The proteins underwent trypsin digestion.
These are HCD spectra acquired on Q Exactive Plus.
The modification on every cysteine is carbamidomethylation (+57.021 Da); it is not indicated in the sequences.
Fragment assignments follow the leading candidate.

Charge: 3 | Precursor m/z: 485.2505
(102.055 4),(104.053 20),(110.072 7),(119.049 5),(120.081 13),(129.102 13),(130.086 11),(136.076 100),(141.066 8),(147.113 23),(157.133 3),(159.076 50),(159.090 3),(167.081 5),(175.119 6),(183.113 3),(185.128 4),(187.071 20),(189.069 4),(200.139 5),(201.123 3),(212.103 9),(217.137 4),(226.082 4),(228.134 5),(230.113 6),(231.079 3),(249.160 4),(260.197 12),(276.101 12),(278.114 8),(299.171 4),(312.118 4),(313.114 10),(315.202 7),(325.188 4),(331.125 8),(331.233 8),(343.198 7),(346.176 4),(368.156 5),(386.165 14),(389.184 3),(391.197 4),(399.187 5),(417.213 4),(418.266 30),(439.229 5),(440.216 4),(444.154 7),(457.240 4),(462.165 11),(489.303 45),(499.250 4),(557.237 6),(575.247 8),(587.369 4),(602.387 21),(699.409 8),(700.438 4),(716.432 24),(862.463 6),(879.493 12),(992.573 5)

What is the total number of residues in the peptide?
14 residues long.

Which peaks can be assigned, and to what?
104.05 [Imm-M] | 129.10 [y1-H2O] | 130.09 [y1-NH3] | 136.08 [Imm-Y] | 147.11 [y1] | 157.13 [internal-LA-CO] | 159.08 [a2] | 185.13 [internal-LA] | 187.07 [b2] | 189.07 [internal-GM] | 200.14 [internal-NL-CO] | 201.12 [y4-NH3²⁺] | 212.10 [internal-ASA-H2O] | 228.13 [internal-NL] | 230.11 [internal-ASA] | 260.20 [y2] | 276.10 [internal-SGM] | 278.11 [internal-YN] | 299.17 [internal-NLA] | 313.11 [b4-H2O] | 331.13 [b4] | 331.23 [y3] | 343.20 [internal-LASA] | 389.18 [internal-SGML] | 391.20 [internal-LYN] | 418.27 [y4] | 444.15 [b5-H2O] | 462.17 [b5] | 489.30 [y5] | 557.24 [b6-H2O] | 575.25 [b6] | 602.39 [y6] | 699.41 [y7-NH3] | 716.43 [y7] | 862.46 [y8-NH3] | 879.49 [y8] | 992.57 [y9]

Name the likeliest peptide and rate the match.
  DASGMLYNLASAIK (0.99)

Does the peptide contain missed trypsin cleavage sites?
It has none.

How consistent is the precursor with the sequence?
Computed m/z 485.2500, giving +1.0 ppm error.

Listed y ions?
y1, y2, y3, y4, y5, y6, y7, y8 and y9.